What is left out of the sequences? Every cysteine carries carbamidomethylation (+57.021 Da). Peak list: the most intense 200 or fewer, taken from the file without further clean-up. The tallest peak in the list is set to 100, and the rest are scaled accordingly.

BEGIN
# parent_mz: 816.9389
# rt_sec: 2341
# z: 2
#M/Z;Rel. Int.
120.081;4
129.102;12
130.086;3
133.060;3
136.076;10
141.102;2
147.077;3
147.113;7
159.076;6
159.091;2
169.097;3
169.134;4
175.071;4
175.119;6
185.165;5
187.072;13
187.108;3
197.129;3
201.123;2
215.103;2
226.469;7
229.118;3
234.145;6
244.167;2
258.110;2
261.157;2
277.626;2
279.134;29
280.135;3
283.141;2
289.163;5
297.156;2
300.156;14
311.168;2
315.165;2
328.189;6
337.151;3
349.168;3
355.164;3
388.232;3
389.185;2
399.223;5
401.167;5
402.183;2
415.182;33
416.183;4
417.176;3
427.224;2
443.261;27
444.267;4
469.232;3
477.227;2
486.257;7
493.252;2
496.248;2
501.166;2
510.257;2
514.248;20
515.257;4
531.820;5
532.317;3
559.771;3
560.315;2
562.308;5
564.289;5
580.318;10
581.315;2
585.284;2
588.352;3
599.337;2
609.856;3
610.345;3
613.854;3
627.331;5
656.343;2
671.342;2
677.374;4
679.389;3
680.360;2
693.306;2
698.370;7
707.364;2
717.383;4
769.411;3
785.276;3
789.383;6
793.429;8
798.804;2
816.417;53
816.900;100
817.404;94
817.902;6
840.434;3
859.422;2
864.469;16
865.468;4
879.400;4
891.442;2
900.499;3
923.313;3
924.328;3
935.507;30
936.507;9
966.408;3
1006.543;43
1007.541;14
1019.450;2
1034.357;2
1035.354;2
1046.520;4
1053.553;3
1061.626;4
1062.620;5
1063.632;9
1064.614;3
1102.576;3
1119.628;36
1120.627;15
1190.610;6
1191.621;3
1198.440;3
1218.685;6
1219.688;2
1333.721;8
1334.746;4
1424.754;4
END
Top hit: DALDVLAAANVHPQAK 99%
Modifications: none
Monoisotopic mass: 1631.8631 Da
Share of listed intensity explained: 44%
Bond coverage: 12 of 15
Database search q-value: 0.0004
Peaks accounted for:
147.113 → y1
443.261 → y4
580.318 → y5
679.389 → y6
793.429 → y7
864.469 → y8
935.507 → y9
1006.543 → y10
1119.628 → y11
560.315 → y11++
1218.685 → y12
609.856 → y12++
1333.721 → y13
187.072 → b2
300.156 → b3
415.182 → b4
514.248 → b5
627.331 → b6
698.370 → b7
769.411 → b8
840.434 → b9
1053.553 → b11
1190.610 → b12
129.102 → y1-H2O
130.086 → y1-NH3
201.123 → y2-NH3
496.248 → b5-H2O
680.360 → b7-H2O
159.076 → a2
486.257 → a5
599.337 → a6
187.108 → int. DV-CO
215.103 → int. DV
229.118 → int. LD
297.156 → int. PQA
328.189 → int. LDV
399.223 → int. ALDV
416.183 → b4 iso1
444.267 → y4 iso1
865.468 → y8 iso1
936.507 → y9 iso1
1007.541 → y10 iso1
1120.627 → y11 iso1
1191.621 → b12 iso1
1219.688 → y12 iso1

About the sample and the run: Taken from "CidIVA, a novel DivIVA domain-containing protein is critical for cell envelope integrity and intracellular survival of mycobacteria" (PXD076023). Conditions of this sample: organism: Mycobacterium smegmatis; material: cell lysate immunoprecipitate; treatment: anti-FLAG pull-down; time: 12 h growth. Proteins were cut into peptides with trypsin. Spectra were recorded on orbitrap using HCD fragmentation.